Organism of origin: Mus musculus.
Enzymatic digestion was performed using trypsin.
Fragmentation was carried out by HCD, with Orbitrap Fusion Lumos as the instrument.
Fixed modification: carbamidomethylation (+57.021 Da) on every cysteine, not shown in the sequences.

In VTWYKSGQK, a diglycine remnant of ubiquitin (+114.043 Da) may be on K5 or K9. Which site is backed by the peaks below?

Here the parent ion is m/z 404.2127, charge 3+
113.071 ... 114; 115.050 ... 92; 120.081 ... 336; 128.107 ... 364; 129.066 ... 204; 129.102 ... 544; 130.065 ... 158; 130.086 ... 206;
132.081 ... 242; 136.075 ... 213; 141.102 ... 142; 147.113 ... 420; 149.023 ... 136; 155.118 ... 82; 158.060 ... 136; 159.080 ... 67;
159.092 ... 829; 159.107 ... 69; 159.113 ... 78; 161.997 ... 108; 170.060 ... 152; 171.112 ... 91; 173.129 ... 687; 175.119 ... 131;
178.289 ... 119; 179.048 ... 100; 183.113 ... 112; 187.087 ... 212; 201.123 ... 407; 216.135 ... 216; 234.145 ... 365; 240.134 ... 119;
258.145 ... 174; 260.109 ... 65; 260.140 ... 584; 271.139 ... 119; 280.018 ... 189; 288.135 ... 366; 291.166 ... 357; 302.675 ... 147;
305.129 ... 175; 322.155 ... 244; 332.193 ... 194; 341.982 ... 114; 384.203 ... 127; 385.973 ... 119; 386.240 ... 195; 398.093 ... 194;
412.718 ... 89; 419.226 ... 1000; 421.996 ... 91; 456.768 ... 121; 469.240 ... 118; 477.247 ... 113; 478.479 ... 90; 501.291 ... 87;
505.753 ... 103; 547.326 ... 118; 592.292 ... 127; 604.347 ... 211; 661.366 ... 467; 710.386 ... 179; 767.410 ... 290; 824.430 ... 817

The site is K5: VTWYK[+114.0429]SGQK. The site that agrees with y1 at 147.113, y3 at 332.193 and y4 at 419.226 is K5 and not K9.

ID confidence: high
Peak identities: 129.102 (y1-H2O), 130.086 (y1-NH3), 136.075 (Imm-Y), 147.113 (y1), 159.092 (Imm-W), 173.129 (a2), 183.113 (b2-H2O), 201.123 (b2), 258.145 (y2-NH3), 332.193 (y3), 412.718 (y6++), 419.226 (y4), 505.753 (y7++), 592.292 (internal-WYK[+114.0429]), 661.366 (y5), 824.430 (y6)